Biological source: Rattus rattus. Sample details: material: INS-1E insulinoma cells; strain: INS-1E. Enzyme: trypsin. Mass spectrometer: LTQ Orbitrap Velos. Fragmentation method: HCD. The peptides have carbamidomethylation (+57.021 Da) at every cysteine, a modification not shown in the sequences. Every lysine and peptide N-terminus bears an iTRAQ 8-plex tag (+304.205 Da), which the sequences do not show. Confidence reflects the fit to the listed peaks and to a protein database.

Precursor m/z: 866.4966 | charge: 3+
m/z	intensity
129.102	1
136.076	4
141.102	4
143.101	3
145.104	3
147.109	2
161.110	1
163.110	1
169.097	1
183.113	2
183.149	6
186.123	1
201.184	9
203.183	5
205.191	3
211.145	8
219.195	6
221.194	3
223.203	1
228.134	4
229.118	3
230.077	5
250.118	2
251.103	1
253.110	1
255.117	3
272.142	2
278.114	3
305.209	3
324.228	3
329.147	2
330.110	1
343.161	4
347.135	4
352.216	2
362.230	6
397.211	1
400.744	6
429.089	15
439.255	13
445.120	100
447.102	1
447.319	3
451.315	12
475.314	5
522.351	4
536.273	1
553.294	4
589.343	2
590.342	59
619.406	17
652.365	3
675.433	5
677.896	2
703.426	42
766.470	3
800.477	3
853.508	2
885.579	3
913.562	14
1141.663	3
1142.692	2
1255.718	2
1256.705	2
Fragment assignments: y1 (451.315) | y2 (522.351) | y3 (619.406) | y4 (766.470) | y5 (853.508) | b1 (362.230) | b2 (475.314) | b3 (590.342) | b4 (703.426) | b5 (800.477) | b6 (913.562) | b8 (1141.663) | b9 (1255.718) | a2 (447.319) | a4 (675.433) | internal-PA-CO (141.102) | internal-PA (169.097) | internal-IP-CO (183.149) | internal-IP (211.145) | internal-IN (228.134) | internal-LD (229.118) | internal-DN (230.077) | internal-NY-CO (250.118) | internal-YS (251.103) | internal-NY (278.114) | internal-IPL (324.228) | internal-DNV (329.147) | internal-LDN (343.161) | internal-LDIP (439.255) | internal-PLLDN (553.294) | internal-PLLDNV (652.365) | immonium Y (136.076) | tag ion (305.209) | b9+i (1256.705)
Top hit: GLDIPLLDNVINYSFPAK
Confidence: firm
Mods: only the fixed ones | Elemental formula: C107[13C]14H193N27[15N]2O33 | Calculated monoisotopic mass: 2596.4726 Da | Mass error: -1.8 ppm | Intensity explained: 57% | Cleavages seen: 13 of 17 | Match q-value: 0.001 | Protein match: ATP-dependent RNA helicase DDX54 (Ddx54, D3ZHY6) | Protein positions: 426-443 | Measured neutral mass: 2596.468 Da | Residues the ladder does not order: L7-D8, V10-Y13